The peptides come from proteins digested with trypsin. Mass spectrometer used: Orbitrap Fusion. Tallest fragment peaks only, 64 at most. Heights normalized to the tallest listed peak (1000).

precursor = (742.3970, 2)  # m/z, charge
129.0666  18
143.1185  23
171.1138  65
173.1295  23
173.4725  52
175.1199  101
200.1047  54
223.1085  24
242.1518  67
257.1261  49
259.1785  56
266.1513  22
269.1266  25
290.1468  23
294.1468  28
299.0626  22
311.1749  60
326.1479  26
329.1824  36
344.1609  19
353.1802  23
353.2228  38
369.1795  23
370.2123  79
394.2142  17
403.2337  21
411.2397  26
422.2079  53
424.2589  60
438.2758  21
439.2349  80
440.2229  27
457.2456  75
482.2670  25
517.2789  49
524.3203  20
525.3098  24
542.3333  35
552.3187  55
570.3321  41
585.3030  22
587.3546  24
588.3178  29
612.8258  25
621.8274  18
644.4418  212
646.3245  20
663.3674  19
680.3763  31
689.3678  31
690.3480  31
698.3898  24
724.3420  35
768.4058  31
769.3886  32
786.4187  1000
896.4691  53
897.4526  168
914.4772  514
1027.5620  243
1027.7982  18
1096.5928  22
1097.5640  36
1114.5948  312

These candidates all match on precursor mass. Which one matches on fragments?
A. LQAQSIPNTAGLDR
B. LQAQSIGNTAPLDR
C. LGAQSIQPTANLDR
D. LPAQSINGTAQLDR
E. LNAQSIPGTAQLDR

C = LGAQSIQPTANLDR.

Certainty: 99%
Fragment annotation: y1 at 175.1199; y2 at 290.1468; y3 at 403.2337; y4 at 517.2789; y5 at 588.3178; y6 at 689.3678; y7 at 786.4187; y8 at 914.4772; y9 at 1027.5620; y10 at 1114.5948; y11²⁺ at 621.8274; b2 at 171.1138; b3 at 242.1518; b4 at 370.2123; b5 at 457.2456; b6 at 570.3321; b7 at 698.3898; y7-H2O at 768.4058; y7-NH3 at 769.3886; y8-H2O at 896.4691; y8-NH3 at 897.4526; y10-H2O at 1096.5928; y10-NH3 at 1097.5640; y11-H2O²⁺ at 612.8258; b4-NH3 at 353.1802; b5-H2O at 439.2349; b5-NH3 at 440.2229; b6-H2O at 552.3187; b7-H2O at 680.3763; a2 at 143.1185; a6 at 542.3333; GA internal at 129.0666; AQ internal at 200.1047; GAQ internal at 257.1261; QSI-H2O internal at 311.1749; QSI internal at 329.1824; GAQS internal at 344.1609